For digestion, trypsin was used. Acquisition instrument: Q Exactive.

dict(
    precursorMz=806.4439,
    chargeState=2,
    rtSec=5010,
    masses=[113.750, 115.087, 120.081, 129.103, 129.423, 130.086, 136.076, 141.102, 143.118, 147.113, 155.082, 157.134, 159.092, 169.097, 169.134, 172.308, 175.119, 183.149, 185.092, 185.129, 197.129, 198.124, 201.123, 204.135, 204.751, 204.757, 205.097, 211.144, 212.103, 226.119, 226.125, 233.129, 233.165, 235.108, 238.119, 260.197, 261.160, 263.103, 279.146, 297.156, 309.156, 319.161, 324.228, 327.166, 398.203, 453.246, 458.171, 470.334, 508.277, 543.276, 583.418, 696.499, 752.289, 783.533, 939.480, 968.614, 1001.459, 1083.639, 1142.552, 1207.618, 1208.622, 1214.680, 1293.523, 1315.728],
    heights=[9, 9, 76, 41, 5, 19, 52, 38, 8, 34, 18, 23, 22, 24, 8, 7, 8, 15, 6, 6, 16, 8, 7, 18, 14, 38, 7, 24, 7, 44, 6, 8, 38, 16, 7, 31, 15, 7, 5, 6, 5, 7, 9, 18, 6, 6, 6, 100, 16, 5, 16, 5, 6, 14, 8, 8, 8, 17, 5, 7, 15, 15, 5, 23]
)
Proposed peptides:
  APQTMDGQSILPLLK	0.99
PTMs: none; Chemical formula: C71H122N18O22S; Calculated monoisotopic mass: 1610.8702 Da; Mass error: +1.9 ppm; Explained intensity: 41%; Backbone bonds with an ion: 11 of 14; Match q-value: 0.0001; Observed mass: 1610.873 Da
Assigned peaks: 129.103 y1-H2O, 130.086 y1-NH3, 141.102 a2, 147.113 y1, 169.097 b2, 260.197 y2, 279.146 b3-H2O, 297.156 b3, 309.156 internal-PQT-H2O, 324.228 internal-ILP, 327.166 internal-PQT, 398.203 b4, 470.334 y4, 583.418 y5, 696.499 y6, 783.533 y7, 968.614 y9, 1083.639 y10, 1142.552 b11, 1214.680 y11, 1315.728 y12